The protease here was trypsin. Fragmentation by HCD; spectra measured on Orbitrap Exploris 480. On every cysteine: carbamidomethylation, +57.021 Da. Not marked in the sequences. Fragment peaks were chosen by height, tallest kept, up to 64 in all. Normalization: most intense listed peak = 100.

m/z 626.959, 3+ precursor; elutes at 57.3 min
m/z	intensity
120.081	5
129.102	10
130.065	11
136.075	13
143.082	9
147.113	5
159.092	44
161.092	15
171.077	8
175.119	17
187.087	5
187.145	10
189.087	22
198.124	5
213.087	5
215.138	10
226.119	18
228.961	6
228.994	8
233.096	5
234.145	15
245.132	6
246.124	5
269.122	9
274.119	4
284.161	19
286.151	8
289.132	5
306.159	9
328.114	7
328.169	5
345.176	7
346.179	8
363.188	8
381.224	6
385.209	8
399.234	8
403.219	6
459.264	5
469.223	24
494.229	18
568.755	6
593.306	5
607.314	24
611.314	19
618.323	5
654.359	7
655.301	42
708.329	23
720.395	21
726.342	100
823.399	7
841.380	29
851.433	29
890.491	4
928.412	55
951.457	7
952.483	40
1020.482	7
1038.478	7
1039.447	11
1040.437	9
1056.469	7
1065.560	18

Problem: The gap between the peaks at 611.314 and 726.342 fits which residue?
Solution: Observed difference: 115.028. Matching residue: aspartate (D). Residue mass: 115.027.

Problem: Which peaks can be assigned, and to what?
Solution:
136.08	imm Y
159.09	imm W
175.12	y1
198.12	int. PQ-CO
213.09	int. PD
226.12	int. PQ
246.12	int. SW-CO
269.12	b2-NH3
274.12	int. SW
286.15	b2
289.13	y2-NH3
306.16	y2
328.11	int. PDD
381.22	b3-H2O
399.23	b3
469.22	y3
568.76	y8-NH3++
593.31	b5-H2O
611.31	b5
655.30	y4
708.33	b6-H2O
726.34	b6
823.40	b7
841.38	y5
928.41	y6
951.46	b8
1020.48	b9-H2O
1038.48	b9
1039.45	y7-NH3
1056.47	y7

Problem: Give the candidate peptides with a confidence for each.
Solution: ERIPDDPQSWWYMR
Est. probability: 99%
Probable co-eluting peptide: STLTMIIMESK [z=2] - y1 147.11, b2 189.09, y2 234.15, y3 363.19, b4 403.22, y4 494.23, y5 607.31, y6 720.40, y7 851.43, y8 952.48